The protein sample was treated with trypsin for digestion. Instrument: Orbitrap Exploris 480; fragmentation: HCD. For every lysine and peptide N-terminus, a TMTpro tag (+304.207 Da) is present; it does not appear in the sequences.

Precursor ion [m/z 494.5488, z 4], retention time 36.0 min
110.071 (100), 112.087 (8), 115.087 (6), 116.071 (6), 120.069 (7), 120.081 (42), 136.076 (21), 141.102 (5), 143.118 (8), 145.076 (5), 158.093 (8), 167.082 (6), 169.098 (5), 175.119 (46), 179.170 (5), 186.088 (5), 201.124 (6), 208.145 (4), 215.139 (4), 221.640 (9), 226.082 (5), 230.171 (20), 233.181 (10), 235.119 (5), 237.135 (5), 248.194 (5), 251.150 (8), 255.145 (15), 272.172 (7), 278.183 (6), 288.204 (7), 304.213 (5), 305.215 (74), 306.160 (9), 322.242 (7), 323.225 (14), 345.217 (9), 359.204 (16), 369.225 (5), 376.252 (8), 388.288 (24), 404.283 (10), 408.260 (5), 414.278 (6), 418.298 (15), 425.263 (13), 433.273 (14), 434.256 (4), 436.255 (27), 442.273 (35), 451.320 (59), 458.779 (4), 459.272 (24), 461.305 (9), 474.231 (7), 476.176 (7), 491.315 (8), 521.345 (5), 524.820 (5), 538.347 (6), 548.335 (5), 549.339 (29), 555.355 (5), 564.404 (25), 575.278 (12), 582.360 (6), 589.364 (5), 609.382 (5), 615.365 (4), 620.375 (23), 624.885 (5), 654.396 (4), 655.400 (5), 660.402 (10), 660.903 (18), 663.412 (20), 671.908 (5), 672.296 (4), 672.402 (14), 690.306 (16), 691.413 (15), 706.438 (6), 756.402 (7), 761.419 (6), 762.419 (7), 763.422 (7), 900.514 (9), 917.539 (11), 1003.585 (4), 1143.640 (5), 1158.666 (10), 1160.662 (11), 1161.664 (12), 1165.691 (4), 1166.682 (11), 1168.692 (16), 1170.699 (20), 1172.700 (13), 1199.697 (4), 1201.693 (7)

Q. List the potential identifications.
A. QLSLARPQAPALHLR
Conf.: firm, 99%
Alternatives: none found

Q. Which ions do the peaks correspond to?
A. 110.071 -> imm(H), 112.087 -> imm(R-NH3), 158.093 -> y1-NH3, 175.119 -> y1, 288.204 -> y2, 305.215 -> intact tag, 425.263 -> y3, 433.273 -> b1, 538.347 -> y4, 609.382 -> y5, 615.365 -> y11 2+, 671.908 -> y12 2+, 706.438 -> y6